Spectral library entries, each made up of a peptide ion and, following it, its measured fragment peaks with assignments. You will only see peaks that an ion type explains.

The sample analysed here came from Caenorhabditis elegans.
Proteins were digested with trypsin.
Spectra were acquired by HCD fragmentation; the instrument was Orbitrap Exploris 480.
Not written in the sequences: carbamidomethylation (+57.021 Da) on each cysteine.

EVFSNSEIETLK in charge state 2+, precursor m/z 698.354
120.08 100 F immonium
129.10 42 y1-H2O+
130.09 13 y1-NH3+
147.11 30 y1+
201.12 84 a2+
211.11 11 b2-H2O+
229.12 44 b2+
361.24 8 y3+
490.28 7 y4+
603.37 10 y5+
732.42 10 y6+
819.43 26 y7+
933.48 21 y8+
1003.50 7 y9-NH3+
1020.52 50 y9+
1167.58 39 y10+
Reliability: firm

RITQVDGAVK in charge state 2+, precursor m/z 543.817
129.10 47 y1-H2O+
130.09 50 y1-NH3+
147.11 100 y1+
244.09 3 int DGA
246.18 29 y2+
270.19 3 b2+
299.69 4 b5++
317.21 17 y3+
357.20 5 b6++
374.24 42 y4+
385.71 15 b7++
489.27 6 y5+
499.30 12 b4+
534.80 6 p-H2O++
535.30 20 p-NH3++
598.36 9 b5+
713.39 55 b6+
770.41 40 b7+
813.45 26 a8+
824.43 6 b8-NH3+
841.45 98 b8+
912.52 36 y9-H2O+
940.52 64 b9+
Reliability: firm